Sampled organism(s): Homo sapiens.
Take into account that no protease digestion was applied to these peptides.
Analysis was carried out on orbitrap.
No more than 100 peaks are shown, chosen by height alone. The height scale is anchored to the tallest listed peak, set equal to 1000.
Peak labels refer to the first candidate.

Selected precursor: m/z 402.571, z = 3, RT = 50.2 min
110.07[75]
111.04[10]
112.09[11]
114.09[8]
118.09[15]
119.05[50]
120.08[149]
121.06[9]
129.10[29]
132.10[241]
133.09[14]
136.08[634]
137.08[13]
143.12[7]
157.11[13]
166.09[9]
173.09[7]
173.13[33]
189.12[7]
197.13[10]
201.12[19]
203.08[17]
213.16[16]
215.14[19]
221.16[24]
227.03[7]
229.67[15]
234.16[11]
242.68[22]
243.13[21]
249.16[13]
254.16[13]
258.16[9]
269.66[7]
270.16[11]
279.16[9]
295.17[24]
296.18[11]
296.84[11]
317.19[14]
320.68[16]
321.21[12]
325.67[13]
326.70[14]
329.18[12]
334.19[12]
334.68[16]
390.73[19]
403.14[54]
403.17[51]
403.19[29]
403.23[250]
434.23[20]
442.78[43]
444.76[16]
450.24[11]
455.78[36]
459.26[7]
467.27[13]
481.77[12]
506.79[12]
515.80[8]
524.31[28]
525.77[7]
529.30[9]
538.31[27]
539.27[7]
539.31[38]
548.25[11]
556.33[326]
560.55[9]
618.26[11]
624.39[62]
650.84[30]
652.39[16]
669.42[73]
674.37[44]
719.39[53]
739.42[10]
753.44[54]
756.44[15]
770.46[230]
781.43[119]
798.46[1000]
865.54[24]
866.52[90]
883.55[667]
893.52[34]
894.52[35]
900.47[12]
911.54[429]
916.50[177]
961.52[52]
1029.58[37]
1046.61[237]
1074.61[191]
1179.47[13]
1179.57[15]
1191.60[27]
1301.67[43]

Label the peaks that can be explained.
y1+ at 132.10, y2+ at 295.17, b2++ at 157.11, b3++ at 221.16, b4+ at 556.33, b5+ at 669.42, b6+ at 798.46, b7+ at 911.54, b8+ at 1074.61, y1-H2O+ at 114.09, b2-NH3+ at 296.18, b4-NH3+ at 539.31, b4-H2O++ at 269.66, b4-NH3++ at 270.16, b5-NH3+ at 652.39, b5-NH3++ at 326.70, b6-NH3+ at 781.43, b6-H2O++ at 390.73, b7-NH3+ at 894.52, a6+ at 770.46, a7+ at 883.55, a8+ at 1046.61, int LE-CO at 215.14, int LE at 243.13, imm. R-NH3 at 112.09, imm. Y at 136.08, imm. Y 13C at 137.08

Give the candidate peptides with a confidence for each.
RRKDLELYI (high)

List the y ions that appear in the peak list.
y1 and y2.

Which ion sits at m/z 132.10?
Peak m/z 132.10 -> y1+: the last residue (I), charge 1+.